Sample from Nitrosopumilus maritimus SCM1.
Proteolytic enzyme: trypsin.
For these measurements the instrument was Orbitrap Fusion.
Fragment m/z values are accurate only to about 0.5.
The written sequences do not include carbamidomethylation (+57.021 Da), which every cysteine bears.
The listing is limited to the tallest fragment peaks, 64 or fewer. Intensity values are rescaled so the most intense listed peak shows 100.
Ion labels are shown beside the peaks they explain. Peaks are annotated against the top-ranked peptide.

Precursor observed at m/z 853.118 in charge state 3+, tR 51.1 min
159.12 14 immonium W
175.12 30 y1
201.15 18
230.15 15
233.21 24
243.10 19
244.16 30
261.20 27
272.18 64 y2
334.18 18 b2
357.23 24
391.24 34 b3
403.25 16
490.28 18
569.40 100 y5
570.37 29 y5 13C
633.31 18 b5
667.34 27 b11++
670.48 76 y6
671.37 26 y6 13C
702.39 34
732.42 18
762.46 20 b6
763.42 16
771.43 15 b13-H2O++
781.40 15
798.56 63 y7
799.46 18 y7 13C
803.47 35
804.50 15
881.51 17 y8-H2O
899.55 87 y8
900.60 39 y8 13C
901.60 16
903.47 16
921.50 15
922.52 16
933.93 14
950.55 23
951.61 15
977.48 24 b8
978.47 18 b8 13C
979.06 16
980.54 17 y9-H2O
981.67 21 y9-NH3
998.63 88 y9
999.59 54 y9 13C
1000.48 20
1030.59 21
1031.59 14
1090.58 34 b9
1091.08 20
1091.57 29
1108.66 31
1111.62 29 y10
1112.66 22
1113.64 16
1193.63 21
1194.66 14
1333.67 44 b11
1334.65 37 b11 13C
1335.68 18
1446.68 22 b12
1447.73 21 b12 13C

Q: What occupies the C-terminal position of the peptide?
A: R = arginine.

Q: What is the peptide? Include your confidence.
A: FWGLEESQIQDLIVTQTPTVPR
Confidence in the match: 0.99
Other candidates: none in contention

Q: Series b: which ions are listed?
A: b2, b3, b5, b6, b8, b9, b11 and b12.

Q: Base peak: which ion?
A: What appears at m/z 569.40 is y5, namely the last 5 residues (PTVPR), charge 1+.

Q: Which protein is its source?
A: H(+)-transporting two-sector ATPase (Nmar_1700, A9A2R9), residues 218 to 239.

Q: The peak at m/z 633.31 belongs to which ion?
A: The signal at m/z 633.31 is annotated b5: the first 5 residues (FWGLE), charge 1+.